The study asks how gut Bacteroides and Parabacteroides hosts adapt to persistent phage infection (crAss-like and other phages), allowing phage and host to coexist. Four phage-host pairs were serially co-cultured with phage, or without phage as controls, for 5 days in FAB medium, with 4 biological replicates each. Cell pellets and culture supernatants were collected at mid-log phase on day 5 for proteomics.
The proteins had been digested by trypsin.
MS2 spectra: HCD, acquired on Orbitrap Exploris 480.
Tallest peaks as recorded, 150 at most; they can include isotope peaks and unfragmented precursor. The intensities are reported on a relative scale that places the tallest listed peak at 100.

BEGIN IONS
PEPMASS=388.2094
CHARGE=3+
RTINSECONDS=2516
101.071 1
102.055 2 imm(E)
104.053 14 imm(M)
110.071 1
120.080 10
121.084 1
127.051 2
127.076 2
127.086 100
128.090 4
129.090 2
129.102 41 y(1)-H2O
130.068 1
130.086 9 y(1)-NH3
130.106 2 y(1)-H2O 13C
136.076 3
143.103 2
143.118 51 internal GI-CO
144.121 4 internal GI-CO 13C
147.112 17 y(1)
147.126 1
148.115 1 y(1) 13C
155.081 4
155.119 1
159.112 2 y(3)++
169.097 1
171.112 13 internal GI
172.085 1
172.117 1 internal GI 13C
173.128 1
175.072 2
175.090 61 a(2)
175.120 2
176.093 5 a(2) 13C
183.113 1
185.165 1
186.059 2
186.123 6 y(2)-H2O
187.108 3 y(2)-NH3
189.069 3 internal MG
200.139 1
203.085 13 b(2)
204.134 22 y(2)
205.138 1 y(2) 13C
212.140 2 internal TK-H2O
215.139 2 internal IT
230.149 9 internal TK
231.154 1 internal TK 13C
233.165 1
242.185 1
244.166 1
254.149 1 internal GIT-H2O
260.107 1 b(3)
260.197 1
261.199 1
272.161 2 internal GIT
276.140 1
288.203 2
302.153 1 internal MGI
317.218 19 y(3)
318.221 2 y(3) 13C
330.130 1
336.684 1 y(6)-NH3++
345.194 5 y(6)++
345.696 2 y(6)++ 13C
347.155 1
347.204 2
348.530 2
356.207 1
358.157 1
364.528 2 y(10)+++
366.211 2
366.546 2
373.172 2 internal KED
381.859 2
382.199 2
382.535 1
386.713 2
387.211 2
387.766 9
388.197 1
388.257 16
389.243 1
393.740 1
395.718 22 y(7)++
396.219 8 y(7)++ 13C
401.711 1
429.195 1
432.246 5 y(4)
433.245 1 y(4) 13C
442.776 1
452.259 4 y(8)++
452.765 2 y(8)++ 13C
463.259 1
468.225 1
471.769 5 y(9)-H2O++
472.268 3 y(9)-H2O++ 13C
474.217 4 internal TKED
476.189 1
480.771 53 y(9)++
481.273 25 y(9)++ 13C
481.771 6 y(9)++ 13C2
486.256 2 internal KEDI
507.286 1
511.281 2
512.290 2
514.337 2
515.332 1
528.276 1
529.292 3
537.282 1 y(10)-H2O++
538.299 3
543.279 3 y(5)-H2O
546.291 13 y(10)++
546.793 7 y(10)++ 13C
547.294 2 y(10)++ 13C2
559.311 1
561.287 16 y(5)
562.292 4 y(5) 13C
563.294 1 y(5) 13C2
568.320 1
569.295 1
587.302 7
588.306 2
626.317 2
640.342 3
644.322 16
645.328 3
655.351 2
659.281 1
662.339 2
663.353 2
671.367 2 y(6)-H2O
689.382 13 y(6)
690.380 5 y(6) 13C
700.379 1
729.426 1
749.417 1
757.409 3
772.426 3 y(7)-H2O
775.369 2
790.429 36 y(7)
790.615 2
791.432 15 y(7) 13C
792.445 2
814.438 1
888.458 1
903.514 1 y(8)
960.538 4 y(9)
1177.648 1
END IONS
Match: AMGITKEDIGK, very strong, 99%
Modified residues: none
Chemical formula: C49H87N13O17S
Theoretical neutral mass: 1161.6064 Da
Error: +0.0 ppm
Bonds covered: 10 of 10
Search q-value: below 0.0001